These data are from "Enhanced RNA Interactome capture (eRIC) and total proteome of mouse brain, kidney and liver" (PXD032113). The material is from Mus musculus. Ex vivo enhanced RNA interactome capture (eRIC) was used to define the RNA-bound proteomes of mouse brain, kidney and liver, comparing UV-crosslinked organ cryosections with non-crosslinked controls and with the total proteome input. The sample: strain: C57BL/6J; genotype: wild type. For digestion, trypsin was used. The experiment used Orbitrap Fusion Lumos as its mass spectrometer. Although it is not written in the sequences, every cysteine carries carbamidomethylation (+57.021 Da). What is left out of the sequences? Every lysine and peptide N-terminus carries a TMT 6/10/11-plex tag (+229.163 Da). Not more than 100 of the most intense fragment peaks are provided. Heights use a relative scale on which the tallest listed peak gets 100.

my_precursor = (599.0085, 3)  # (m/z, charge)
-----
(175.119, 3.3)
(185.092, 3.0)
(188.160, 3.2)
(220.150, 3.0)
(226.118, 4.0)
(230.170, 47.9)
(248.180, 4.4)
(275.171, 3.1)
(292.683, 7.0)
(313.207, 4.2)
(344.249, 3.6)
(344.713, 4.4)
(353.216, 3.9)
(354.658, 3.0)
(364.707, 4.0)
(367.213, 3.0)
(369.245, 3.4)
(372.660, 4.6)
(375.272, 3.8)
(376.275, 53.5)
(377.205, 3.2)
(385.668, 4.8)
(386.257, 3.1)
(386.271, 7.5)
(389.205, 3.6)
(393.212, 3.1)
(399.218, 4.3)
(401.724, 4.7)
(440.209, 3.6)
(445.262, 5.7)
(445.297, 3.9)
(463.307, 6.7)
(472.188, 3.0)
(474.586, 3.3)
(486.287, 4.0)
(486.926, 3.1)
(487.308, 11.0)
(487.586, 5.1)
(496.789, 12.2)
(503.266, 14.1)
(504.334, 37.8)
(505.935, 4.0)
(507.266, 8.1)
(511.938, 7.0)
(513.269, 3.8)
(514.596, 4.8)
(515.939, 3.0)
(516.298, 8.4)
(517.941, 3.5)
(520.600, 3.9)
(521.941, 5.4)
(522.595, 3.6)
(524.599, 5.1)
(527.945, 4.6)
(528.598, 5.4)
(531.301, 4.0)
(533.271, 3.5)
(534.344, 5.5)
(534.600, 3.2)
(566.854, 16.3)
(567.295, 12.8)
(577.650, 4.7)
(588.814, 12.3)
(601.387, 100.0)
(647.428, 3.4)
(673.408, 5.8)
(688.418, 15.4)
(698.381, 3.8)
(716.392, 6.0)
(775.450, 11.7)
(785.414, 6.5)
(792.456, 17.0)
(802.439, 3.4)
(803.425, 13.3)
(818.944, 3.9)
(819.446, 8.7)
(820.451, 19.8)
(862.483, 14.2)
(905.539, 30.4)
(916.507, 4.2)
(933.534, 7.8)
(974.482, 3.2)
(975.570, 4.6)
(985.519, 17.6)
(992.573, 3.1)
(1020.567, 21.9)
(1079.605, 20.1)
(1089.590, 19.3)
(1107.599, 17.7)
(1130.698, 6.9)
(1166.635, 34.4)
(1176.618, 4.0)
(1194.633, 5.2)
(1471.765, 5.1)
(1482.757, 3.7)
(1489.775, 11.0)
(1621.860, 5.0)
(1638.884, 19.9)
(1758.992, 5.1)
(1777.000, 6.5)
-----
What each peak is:
  185.092 internal PS
  226.118 internal PQ
  230.170 intact tag
  275.171 b2^2+
  292.683 y3-NH3^2+
  344.713 y4^2+
  367.213 b4^2+
  376.275 y1
  386.271 b1
  401.724 b5-H2O^2+
  487.308 y2-NH3
  504.334 y2
  588.814 b9-H2O^2+
  601.387 y3
  688.418 y4
  716.392 b4-NH3
  775.450 y5
  792.456 a5
  802.439 b5-H2O
  803.425 b5-NH3
  820.451 b5
  862.483 y6
  905.539 a6
  916.507 b6-NH3
  933.534 b6
  975.570 y7
  992.573 a7
  1020.567 b7
  1079.605 a8
  1089.590 b8-H2O
  1107.599 b8
  1166.635 a9
  1176.618 b9-H2O
  1194.633 b9
Match: RYPSSISSSPQK
Estimated confidence: almost certain, 99%
PTMs: only the fixed ones
Formula: C73[13C]8H133N19[15N]2O24
Calculated mass: 1794.0041 Da
Precursor mass error: -0.3 ppm
Explained intensity: 61%
Bonds covered: 10 of 11
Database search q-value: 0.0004